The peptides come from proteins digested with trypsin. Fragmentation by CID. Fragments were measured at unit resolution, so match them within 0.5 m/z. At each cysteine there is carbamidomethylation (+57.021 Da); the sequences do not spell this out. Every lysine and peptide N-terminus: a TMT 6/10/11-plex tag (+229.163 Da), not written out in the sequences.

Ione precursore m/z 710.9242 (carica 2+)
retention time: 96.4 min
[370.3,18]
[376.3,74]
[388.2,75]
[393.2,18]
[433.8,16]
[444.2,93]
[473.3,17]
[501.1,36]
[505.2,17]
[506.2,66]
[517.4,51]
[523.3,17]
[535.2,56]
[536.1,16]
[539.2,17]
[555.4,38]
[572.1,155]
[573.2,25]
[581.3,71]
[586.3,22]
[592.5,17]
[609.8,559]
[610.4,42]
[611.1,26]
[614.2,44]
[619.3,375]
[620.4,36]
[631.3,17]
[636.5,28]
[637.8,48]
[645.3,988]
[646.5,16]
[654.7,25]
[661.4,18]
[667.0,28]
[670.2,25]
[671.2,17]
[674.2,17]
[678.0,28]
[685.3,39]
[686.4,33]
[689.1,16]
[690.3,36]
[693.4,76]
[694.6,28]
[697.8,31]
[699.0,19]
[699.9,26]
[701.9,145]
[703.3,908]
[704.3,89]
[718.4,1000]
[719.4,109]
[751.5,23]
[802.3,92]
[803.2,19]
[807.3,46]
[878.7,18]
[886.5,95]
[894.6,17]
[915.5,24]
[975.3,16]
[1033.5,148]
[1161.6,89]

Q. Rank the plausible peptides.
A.
1. YLLVPAFQGAL 99%

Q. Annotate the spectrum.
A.
ion	m/z
y(4)	388.2
b(2)	506.2
y(5)	535.2
y(5) iso1	536.1
b(3)	619.3
b(3) iso1	620.4
a(4)	690.3
precursor-H2O++	701.9
y(7)	703.3
y(7) iso1	704.3
b(4)	718.4
b(4) iso1	719.4
y(8)	802.3
y(8) iso1	803.2
b(6)	886.5
y(9)	915.5
b(7)	1033.5
b(8)	1161.6

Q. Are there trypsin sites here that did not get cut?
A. No, none.

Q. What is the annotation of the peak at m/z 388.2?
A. The ion y(4) accounts for m/z 388.2: the last 4 residues (QGAL), charge 1+.

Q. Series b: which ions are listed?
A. b2, b3, b4, b6, b7 and b8.